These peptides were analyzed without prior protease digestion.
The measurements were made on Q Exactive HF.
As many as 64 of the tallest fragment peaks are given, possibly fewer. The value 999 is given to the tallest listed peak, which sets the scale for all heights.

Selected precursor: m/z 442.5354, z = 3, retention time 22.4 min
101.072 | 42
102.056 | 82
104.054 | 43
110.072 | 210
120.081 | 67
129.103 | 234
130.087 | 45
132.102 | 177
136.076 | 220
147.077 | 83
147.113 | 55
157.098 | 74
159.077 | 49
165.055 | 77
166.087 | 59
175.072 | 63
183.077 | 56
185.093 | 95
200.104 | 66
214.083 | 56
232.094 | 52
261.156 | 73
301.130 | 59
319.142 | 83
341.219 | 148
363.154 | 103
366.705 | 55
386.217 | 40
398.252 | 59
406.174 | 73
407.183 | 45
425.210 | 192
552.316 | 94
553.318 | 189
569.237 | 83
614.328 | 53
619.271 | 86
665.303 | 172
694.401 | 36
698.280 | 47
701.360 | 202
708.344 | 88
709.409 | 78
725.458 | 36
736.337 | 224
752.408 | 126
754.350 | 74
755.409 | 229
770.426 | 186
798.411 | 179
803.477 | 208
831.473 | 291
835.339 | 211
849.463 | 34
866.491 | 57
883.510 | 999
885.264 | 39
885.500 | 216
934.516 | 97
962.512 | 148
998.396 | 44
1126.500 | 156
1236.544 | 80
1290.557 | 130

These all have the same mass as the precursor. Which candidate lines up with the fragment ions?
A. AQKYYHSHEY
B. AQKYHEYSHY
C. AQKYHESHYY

B - AQKYHEYSHY.

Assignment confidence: confident
What each peak is:
| m/z | ion |
|---|---|
| 319.142 | y2 |
| 406.174 | y3 |
| 569.237 | y4 |
| 698.280 | y5 |
| 835.339 | y6 |
| 998.396 | y7 |
| 1126.500 | y8 |
| 200.104 | b2 |
| 301.130 | y2-18 |
| 1236.544 | y9-18 |
| 619.271 | y9-17(2+) |
| 183.077 | b2-17 |
| 101.072 | immonium Q |
| 102.056 | immonium E |
| 110.072 | immonium H |
| 136.076 | immonium Y |